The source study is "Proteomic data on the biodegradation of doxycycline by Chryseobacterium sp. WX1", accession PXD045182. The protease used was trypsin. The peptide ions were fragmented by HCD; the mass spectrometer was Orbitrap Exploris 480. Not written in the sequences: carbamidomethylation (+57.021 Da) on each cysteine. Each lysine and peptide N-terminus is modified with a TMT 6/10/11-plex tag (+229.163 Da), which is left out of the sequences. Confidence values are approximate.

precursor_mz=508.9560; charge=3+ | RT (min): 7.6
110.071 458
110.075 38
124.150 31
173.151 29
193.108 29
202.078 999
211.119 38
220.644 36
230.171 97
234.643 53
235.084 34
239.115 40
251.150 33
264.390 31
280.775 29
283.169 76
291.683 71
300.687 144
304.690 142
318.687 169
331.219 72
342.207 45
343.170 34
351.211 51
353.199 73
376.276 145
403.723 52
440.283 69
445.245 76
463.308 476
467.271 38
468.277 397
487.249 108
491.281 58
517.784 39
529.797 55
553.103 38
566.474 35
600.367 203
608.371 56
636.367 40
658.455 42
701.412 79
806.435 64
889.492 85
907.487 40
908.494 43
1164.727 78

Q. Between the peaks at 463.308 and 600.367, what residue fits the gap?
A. They sit 137.059 apart, and that matches histidine (H) (residue mass 137.059).

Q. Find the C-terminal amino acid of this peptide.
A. It is lysine (K).

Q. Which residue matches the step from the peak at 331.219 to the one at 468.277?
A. Spacing 137.058 -> histidine (H), residue mass 137.059.

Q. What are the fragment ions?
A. 110.071 -> imm(H), 211.119 -> internal TH-CO, 230.171 -> cleaved tag, 234.643 -> b2++, 239.115 -> internal TH, 283.169 -> b3++, 291.683 -> y3-H2O++, 300.687 -> y3++, 318.687 -> b4++, 331.219 -> b1, 342.207 -> y4-H2O++, 351.211 -> y4++, 353.199 -> b5-H2O++, 376.276 -> y1, 403.723 -> b6-H2O++, 440.283 -> a2, 463.308 -> y2, 468.277 -> b2, 600.367 -> y3, 608.371 -> a4, 636.367 -> b4, 701.412 -> y4, 806.435 -> b6-H2O, 889.492 -> y6, 907.487 -> b7-H2O, 908.494 -> b7-H2O M+1

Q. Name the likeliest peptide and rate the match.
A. THPASTTHSK
How sure: 99%
Alternatives: none close

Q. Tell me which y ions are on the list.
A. y1, y2, y3, y4 and y6.

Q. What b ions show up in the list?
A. b1, b2, b3 and b4.

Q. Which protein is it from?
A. O-succinylhomoserine sulfhydrylase (metZ, A0AAD1DX08, Chryseobacterium indologenes), residues 340 to 349; number of other genes with the same peptide: 1.